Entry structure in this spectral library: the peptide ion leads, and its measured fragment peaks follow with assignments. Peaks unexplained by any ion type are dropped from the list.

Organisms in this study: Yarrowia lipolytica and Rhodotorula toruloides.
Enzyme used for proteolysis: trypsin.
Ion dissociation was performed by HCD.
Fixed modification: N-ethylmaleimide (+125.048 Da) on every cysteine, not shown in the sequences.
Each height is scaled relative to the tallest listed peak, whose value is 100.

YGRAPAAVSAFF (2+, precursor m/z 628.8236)
120.080 68 immonium F
136.075 10 immonium Y
159.076 4 SA internal
166.086 8 y(1)+
191.118 6 AF-CO internal
219.113 9 AF internal
240.135 4 APA internal
306.146 6 SAF internal
313.155 49 y(2)+
393.717 16 b(8)++
428.229 55 b(9)-H2O++
437.235 17 b(9)++
463.749 26 b(10)-H2O++
472.753 18 b(10)++
616.320 5 b(6)+
687.361 21 b(7)+
758.433 9 a(8)+
769.400 5 b(8)-NH3+
786.427 30 b(8)+
855.453 12 b(9)-H2O+
873.463 16 b(9)+
916.503 25 a(10)+
944.498 100 b(10)+
1091.565 13 b(11)+
Match confidence: confident, 99%

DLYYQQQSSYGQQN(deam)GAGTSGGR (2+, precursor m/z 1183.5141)
136.076 48 immonium Y
201.123 13 a(2)+
229.118 18 b(2)+
232.141 12 y(2)+
257.126 19 QQ internal
289.163 21 y(3)+
292.133 13 YQ internal
376.194 33 y(4)+
392.184 65 b(3)+
534.265 48 y(6)+
662.326 64 y(8)+
683.299 14 b(5)+
777.348 47 y(9)+
811.374 18 b(6)+
905.409 45 y(10)+
906.388 20 y(18)++
939.415 18 b(7)+
987.943 16 y(19)++
1026.464 16 b(8)+
1090.491 100 y(12)+
1253.547 64 y(13)+
1340.584 49 y(14)+
1427.622 84 y(15)+
1538.647 19 y(16)-NH3+
1555.687 51 y(16)+
1666.709 20 y(17)-NH3+
1683.745 42 y(17)+
1811.771 20 y(18)+
Match confidence: confident, 99%

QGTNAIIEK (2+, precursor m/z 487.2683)
129.102 13 y(1)-H2O+
130.086 9 y(1)-NH3+
147.113 27 y(1)+
216.097 4 TN internal
258.145 12 y(2)-H2O+
276.156 17 y(2)+
384.151 5 b(4)-NH3+
389.241 26 y(3)+
400.219 4 TNAI internal
455.190 21 b(5)-NH3+
478.266 100 p-H2O++
502.326 14 y(4)+
567.290 9 b(6)-H2O+
568.271 8 b(6)-NH3+
573.363 14 y(5)+
680.375 7 b(7)-H2O+
687.404 8 y(6)+
788.456 9 y(7)+
845.484 5 y(8)+
Match confidence: confident, 99%